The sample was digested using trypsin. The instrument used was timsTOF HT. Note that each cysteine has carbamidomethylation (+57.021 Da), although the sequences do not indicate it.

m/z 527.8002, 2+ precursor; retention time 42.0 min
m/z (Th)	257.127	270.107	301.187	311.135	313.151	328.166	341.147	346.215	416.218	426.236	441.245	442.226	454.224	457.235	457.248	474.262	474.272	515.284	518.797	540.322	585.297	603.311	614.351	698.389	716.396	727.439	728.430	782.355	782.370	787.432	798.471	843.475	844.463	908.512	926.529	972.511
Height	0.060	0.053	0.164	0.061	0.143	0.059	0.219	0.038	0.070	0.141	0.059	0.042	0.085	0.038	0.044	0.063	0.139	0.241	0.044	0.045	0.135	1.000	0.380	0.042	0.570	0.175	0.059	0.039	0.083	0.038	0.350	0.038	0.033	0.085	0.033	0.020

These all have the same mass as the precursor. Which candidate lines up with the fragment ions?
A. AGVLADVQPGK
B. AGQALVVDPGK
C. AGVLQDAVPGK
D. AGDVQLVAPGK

Option B: AGQALVVDPGK.

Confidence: confident, 99%
Peak identities: b3 = 257.127, y3 = 301.187, b4-NH3 = 311.135, b4 = 328.166, y4 = 416.218, b5 = 441.245, y5 = 515.284, prec-H2O 2+ = 518.797, b6 = 540.322, y6 = 614.351, y7 = 727.439, y8 = 798.471, y9-H2O = 908.512, y9 = 926.529